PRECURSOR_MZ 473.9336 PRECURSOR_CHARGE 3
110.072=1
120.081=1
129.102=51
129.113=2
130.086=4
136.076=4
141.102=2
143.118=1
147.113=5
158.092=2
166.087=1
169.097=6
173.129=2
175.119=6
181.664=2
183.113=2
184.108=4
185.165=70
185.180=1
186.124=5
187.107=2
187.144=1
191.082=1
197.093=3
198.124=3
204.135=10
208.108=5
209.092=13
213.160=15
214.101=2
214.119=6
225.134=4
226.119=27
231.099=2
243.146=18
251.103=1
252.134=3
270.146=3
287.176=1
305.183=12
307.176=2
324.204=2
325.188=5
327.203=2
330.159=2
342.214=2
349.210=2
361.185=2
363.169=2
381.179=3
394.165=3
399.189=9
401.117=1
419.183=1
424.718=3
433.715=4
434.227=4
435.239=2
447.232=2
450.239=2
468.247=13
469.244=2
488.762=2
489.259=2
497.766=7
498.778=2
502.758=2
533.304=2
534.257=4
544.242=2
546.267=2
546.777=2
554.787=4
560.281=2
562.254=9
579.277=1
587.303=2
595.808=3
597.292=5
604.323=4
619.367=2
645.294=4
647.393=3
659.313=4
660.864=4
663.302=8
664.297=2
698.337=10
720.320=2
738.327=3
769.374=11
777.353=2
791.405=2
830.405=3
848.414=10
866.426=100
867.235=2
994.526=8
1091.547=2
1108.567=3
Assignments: y1 = 147.113 | y2 = 204.135 | y3 = 305.183 | y4 = 468.247 | y5 = 597.292 | y6 = 698.337 | y7 = 769.374 | y8 = 866.426 | y8^2+ = 433.715 | y9 = 994.526 | y9^2+ = 497.766 | y10 = 1108.567 | y10^2+ = 554.787 | y11^2+ = 604.323 | y12^2+ = 660.864 | b2 = 213.160 | y1-H2O = 129.102 | y1-NH3 = 130.086 | y2-H2O = 186.124 | y2-NH3 = 187.107 | y3-H2O = 287.176 | y4-H2O = 450.239 | y5-H2O = 579.277 | y8-H2O = 848.414 | y8-H2O^2+ = 424.718 | y9-H2O^2+ = 488.762 | y10-NH3 = 1091.547 | y11-NH3^2+ = 595.808 | a2 = 185.165 | int PA-CO = 141.102 | int PA = 169.097 | int VN = 214.119 | int TE = 231.099 | int NK = 243.146 | int PAT-H2O = 252.134 | int PAT = 270.146 | int IVN = 327.203 | int VNK = 342.214 | int TEY = 394.165 | int PATE = 399.189 | int PATEY = 562.254 | int PATEYT = 663.302 | immonium Y = 136.076 | y9-H2O^2+ iso1 = 489.259
Top hit: VIVNKPATEYTGK
Reliability: 99%
Mods: none; Molecular formula: C64H106N16O20; Backbone bonds with an ion: 12 of 12; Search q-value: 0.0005; From protein: Possible iron-regulated short-chain dehydrogenase/reductase (Rv3224, O05842); Residues: 226-238; Organism: Mycobacterium tuberculosis; Neutral mass: 1418.779 Da

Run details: The sample was obtained from Mycobacterium tuberculosis H37Rv. The enzyme used for digestion was trypsin. The peptides were measured on Orbitrap Eclipse.